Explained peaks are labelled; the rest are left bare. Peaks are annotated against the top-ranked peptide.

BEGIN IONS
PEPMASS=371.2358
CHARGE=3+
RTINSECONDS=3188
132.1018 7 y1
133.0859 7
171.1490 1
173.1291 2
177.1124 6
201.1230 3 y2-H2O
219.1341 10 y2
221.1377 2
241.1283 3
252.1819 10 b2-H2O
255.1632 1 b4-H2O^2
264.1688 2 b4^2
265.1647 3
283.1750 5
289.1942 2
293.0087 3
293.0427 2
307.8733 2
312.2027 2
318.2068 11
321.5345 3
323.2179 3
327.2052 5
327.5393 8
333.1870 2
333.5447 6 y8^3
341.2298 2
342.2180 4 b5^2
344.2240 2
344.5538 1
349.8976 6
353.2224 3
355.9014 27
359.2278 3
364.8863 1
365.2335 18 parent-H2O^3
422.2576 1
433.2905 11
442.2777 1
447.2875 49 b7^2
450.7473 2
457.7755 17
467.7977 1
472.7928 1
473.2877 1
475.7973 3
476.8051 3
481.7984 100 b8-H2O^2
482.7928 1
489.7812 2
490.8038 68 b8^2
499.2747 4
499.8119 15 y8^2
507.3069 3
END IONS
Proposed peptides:
1. IRKERPISL - near certain, 99%
Modifications: none | Molecular formula: C49H90N16O13 | Precursor mass error: -1.6 ppm | Share of listed intensity explained: 63% | Bond coverage: 5 of 8 | Protein match: C-Jun-amino-terminal kinase-interacting protein 4 (SPAG9, O60271) | Residues: 196-204 | Observed mass: 1110.686 Da

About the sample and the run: organism=Homo sapiens. Sample details: material: peripheral blood mononuclear cells; clinical group: acute myeloid leukemia; extract: HLA-bound peptides (immunoprecipitation). No protease digestion was performed before the peptides were measured. Peptide fragmentation: CID.